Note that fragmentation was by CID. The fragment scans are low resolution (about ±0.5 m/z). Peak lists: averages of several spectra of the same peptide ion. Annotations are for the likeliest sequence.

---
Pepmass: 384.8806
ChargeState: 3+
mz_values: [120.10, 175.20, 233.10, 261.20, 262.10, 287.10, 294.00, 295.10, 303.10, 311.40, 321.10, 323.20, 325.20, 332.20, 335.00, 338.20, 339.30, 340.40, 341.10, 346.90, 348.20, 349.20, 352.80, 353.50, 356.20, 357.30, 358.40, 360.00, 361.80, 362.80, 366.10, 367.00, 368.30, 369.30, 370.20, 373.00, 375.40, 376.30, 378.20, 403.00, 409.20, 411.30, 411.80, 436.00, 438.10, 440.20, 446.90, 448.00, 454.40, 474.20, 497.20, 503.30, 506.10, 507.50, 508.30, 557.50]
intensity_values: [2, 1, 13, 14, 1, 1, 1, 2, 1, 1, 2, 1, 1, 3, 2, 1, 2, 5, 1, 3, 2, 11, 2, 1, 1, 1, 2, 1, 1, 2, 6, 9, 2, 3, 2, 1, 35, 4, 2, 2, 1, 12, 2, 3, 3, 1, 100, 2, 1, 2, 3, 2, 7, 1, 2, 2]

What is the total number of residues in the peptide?
The peptide has 11 residues.

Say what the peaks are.
y3 +HVR 411.30 | y4 +P 508.30 | y6^2 +GN 340.40 | y9^2 +AAA 446.90 | b2 +FL 261.20 | b3 +A 332.20 | a2 233.10 | y7-H2O^2 or y7-NH3^2 367.00 | y7^2 or a4 375.40

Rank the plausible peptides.
FLAAAGNPHVR
How sure: 0.99

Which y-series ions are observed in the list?
y3, y4, y6 and y9.